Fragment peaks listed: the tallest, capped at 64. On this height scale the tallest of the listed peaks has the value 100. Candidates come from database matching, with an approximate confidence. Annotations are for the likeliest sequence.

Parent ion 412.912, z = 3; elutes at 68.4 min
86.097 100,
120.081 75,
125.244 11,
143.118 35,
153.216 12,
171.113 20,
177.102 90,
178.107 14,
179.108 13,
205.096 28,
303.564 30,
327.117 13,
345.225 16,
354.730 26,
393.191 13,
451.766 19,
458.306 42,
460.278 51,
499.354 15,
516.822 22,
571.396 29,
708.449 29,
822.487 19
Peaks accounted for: 345.225 (y3); 458.306 (y4); 571.396 (y5); 708.449 (y6); 354.730 (y6++); 822.487 (y7); 460.278 (y8++); 516.822 (y9++); 205.096 (b2); 451.766 (y8-NH3++); 177.102 (a2); 143.118 (internal LG-CO); 171.113 (internal LG); 86.097 (Imm-L/I); 120.081 (Imm-F); 178.107 (a2 M+1)
Peptide: GFLPNHLLGIR
ID confidence: high, 99%
Elemental formula: C58H93N17O13
Backbone bonds with an ion: 7 of 10
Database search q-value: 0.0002
Protein match: Sodium/potassium-transporting ATPase subunit alpha-1 (ATP1A1, Q08DA1)
Position in protein: 875-885

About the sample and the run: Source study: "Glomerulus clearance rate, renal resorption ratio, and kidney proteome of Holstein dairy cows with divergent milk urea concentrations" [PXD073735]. The sample comes from Bos taurus. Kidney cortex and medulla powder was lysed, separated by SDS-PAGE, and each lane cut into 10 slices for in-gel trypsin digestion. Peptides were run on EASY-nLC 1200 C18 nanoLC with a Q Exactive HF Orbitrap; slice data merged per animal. Conditions of this sample: strain: German Holstein; material: kidney cortex and medulla; medium: total mixed ration, 15% crude protein. Protease for the digest: trypsin. Note that the instrument was Q Exactive HF.